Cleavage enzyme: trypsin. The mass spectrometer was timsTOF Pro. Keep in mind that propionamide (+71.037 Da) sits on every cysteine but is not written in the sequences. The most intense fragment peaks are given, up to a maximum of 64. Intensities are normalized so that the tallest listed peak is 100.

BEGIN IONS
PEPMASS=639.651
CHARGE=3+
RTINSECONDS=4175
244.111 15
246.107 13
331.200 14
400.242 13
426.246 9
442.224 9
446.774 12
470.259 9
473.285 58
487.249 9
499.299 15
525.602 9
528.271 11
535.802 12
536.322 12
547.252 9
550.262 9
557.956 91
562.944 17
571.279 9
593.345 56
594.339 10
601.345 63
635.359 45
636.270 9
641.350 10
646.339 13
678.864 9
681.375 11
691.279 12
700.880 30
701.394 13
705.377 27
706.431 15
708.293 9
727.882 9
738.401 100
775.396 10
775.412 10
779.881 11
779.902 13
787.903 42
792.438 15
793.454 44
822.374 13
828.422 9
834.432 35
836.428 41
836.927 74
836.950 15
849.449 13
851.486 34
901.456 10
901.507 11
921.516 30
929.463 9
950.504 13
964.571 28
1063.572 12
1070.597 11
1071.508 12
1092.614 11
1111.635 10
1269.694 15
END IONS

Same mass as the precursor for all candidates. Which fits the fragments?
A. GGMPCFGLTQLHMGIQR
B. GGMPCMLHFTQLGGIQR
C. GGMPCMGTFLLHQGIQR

GGMPCMGTFLLHQGIQR, option C. A count of matched b and y ions gives 4 for A, 6 for B and 11 for C.

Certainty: 0.99
Annotated peaks: y7++ = 426.246, y4 = 473.285, y14+++ = 557.956, y5 = 601.345, y11++ = 635.359, y12++ = 700.880, y6 = 738.401, y13++ = 787.903, y14++ = 836.428, y14++ iso1 = 836.927, y7 = 851.486, y8 = 964.571, y9 = 1111.635